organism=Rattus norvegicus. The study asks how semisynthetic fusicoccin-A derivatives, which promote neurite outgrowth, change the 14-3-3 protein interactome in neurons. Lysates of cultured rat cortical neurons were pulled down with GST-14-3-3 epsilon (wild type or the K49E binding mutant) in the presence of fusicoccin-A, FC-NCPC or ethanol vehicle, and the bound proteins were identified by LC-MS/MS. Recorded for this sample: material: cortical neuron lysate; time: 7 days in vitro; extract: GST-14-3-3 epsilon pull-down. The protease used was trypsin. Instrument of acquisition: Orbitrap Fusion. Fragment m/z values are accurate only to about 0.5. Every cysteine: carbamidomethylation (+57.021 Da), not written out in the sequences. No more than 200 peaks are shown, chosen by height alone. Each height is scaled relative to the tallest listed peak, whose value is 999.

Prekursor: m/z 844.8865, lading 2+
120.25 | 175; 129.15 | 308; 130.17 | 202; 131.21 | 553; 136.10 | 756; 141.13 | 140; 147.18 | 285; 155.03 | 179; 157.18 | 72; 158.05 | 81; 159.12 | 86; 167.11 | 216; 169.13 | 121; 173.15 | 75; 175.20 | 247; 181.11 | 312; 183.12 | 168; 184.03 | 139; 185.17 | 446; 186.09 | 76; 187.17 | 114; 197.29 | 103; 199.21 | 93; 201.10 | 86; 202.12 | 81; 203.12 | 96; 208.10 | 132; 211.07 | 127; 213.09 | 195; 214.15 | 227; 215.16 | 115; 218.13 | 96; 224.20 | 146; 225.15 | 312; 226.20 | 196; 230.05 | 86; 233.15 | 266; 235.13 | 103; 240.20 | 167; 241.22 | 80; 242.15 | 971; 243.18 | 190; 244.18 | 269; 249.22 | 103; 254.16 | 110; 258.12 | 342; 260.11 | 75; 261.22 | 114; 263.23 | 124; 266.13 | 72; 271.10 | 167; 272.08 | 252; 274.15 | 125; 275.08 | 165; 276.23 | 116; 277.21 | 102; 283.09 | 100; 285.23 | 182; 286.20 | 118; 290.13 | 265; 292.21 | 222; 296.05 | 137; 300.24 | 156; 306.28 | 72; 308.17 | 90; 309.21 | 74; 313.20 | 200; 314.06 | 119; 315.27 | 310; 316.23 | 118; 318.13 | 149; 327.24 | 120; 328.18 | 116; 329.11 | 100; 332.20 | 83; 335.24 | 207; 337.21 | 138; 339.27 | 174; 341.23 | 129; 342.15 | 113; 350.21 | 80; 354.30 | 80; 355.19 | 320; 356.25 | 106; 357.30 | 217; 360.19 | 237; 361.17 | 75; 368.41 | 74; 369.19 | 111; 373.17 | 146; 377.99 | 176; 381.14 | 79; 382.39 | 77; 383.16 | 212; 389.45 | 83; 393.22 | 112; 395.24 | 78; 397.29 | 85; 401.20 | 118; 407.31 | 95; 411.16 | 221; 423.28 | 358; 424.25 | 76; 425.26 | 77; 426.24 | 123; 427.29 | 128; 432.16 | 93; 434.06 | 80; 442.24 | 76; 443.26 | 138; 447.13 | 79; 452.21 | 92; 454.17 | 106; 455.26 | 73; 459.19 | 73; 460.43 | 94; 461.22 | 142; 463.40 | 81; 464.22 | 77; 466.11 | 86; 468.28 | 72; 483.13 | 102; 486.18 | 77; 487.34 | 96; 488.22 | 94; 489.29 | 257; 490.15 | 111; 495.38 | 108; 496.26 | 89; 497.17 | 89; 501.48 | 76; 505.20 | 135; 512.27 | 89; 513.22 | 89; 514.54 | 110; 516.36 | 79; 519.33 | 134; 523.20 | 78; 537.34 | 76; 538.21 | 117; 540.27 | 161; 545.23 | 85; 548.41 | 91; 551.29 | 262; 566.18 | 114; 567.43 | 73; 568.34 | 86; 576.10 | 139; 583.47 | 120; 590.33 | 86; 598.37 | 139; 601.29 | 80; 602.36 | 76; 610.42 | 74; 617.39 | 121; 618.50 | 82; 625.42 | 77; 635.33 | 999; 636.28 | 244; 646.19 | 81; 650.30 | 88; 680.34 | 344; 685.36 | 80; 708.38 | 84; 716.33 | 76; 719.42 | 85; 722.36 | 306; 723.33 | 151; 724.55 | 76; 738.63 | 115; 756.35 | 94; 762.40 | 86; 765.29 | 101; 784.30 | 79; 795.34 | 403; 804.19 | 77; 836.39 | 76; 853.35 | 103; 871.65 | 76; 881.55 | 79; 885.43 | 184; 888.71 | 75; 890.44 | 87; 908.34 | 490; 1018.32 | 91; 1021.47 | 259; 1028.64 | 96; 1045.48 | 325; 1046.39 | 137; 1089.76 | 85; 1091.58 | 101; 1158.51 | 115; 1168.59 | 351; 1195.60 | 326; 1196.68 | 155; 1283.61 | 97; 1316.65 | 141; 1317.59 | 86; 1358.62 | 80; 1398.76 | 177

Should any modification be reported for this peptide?
No, none to report.

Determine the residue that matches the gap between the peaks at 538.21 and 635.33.
The observed gap, 97.12, agrees with the residue mass of proline (P), 97.05.

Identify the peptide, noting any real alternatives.
IQMGTLCYSPDFEK
Confidence: 0.99
Next best: none close

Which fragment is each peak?
| m/z | ion |
|---|---|
| 147.18 | y1 |
| 276.23 | y2 |
| 423.28 | y3 |
| 538.21 | y4 |
| 635.33 | y5 |
| 722.36 | y6 |
| 885.43 | y7 |
| 1045.48 | y8 |
| 523.20 | y8++ |
| 1158.51 | y9 |
| 1316.65 | y11 |
| 242.15 | b2 |
| 373.17 | b3 |
| 129.15 | y1-H2O |
| 224.20 | b2-H2O |
| 225.15 | b2-NH3 |
| 355.19 | b3-H2O |
| 214.15 | a2 |
| 136.10 | imm. Y |
| 424.25 | y3 isotope |
| 636.28 | y5 isotope |
| 723.33 | y6 isotope |
| 1046.39 | y8 isotope |
| 1317.59 | y11 isotope |

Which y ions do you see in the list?
y1, y2, y3, y4, y5, y6, y7, y8, y9 and y11.

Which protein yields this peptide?
Glutathione S-transferase (Gstm6, F7F2N4), residues 109 to 122.

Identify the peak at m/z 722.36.
m/z 722.36 = y6; the last 6 residues (SPDFEK), charge 1+.

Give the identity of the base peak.
Ion y5 is the peak at m/z 635.33: the last 5 residues (PDFEK), charge 1+.